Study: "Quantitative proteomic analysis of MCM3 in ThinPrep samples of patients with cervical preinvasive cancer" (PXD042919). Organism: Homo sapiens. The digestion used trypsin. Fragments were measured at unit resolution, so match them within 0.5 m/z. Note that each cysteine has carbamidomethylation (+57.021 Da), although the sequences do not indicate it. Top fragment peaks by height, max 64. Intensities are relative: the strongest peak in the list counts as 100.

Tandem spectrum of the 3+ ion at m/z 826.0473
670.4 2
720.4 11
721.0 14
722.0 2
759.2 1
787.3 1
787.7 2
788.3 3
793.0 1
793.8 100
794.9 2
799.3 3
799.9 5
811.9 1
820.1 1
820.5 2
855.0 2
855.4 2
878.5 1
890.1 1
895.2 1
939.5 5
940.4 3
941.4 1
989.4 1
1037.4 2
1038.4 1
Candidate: MIRAES[+79.9663]GPDLRYEVTSGGGGTSR, tentative
What each peak is: y14++ at 720.4 | parent-H3PO4+++ at 793.8 | b13++ at 799.9 | y17++ at 855.0 | b9-H3PO4 at 939.5 | b9-H3PO4 isotope at 940.4 | b9 at 1037.4 | b9 isotope at 1038.4